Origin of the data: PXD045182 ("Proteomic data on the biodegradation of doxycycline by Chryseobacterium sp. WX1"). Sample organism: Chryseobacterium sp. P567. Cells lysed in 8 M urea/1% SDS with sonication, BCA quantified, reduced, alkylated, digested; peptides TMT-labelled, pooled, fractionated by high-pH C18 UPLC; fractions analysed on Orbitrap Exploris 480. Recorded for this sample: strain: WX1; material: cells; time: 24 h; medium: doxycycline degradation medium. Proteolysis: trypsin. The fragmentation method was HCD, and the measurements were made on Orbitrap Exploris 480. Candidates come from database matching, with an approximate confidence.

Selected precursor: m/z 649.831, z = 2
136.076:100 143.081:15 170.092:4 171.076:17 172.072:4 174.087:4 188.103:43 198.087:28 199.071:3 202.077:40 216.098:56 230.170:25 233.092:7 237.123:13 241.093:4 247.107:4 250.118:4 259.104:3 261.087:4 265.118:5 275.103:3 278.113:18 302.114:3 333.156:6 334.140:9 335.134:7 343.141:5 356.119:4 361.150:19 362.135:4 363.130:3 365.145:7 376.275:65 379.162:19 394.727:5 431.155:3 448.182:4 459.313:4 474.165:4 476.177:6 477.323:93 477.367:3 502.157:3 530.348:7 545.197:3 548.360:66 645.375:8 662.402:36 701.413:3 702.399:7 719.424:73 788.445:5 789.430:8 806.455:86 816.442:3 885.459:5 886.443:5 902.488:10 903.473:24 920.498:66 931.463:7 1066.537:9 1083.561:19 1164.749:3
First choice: NTYNSGNATK[+229.1629] [very high]
Chemical formula: C51[13C]4H88N15[15N]O20
Protein match: Metallophosphoesterase (EU348_14125, A0A411DPF9)
Position in protein: 864-873
Neutral mass: 1297.647 Da
Assignments: imm Y at 136.076, internal GN at 172.072, a2+ at 188.103, b2-H2O+ at 198.087, b2-NH3+ at 199.071, b2+ at 216.098, cleaved tag at 230.170, internal TY-CO at 237.123, internal NSG-H2O at 241.093, internal TY-H2O at 247.107, internal YN-CO at 250.118, internal NSG at 259.104, internal TY at 265.118, internal YN at 278.113, b3-H2O+ at 361.150, b3-NH3+ at 362.135, internal YNS at 365.145, y1+ at 376.275, b3+ at 379.162, y6-H2O++ at 394.727, y2-H2O+ at 459.313, b4-NH3+ at 476.177, y2+ at 477.323, y3-H2O+ at 530.348, y3+ at 548.360, y4-NH3+ at 645.375, y4+ at 662.402, y5-H2O+ at 701.413, y5-NH3+ at 702.399, y5+ at 719.424, y6-H2O+ at 788.445, y6-NH3+ at 789.430, y6+ at 806.455, y7-H2O+ at 902.488, y7-NH3+ at 903.473, y7+ at 920.498, y8-NH3+ at 1066.537, y8+ at 1083.561